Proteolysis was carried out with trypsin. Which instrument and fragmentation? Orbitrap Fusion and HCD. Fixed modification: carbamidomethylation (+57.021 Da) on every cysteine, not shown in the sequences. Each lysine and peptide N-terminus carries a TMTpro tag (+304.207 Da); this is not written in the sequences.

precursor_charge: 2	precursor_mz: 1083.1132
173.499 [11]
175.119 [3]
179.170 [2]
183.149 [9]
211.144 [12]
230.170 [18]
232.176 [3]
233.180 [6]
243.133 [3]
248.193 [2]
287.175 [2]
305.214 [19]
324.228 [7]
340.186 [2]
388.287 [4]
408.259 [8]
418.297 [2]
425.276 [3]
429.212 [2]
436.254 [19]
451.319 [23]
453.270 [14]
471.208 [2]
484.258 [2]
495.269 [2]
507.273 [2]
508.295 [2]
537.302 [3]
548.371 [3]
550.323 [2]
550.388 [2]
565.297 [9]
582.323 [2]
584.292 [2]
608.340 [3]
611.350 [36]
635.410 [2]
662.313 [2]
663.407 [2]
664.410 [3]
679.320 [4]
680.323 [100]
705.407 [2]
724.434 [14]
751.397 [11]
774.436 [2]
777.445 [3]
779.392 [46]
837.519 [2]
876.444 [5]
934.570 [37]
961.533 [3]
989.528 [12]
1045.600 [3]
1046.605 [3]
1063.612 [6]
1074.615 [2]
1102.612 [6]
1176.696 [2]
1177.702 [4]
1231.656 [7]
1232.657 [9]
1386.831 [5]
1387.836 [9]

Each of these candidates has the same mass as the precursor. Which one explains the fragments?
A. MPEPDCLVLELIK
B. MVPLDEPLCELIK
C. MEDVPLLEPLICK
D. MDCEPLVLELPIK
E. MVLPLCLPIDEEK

Option C.

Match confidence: 99%
Identified fragments: internal PL-CO 183.149 | internal PL 211.144 | internal LE 243.133 | cleaved tag 305.214 | internal PLL 324.228 | internal LEP 340.186 | a1 408.259 | b1 436.254 | y1 451.319 | internal PLLE 453.270 | internal PLIC 484.258 | a2 537.302 | internal PLLEP 550.323 | b2 565.297 | y2 611.350 | b3-H2O 662.313 | internal PLLEPL 663.407 | b3 680.323 | y3 724.434 | a4 751.397 | b4 779.392 | y4 837.519 | b5 876.444 | y5 934.570 | a6 961.533 | b6 989.528 | y6-H2O 1045.600 | y6-H2O M+1 1046.605 | y6 1063.612 | a7 1074.615 | b7 1102.612 | y7 1176.696 | b8 1231.656 | b8 M+1 1232.657 | y9 1386.831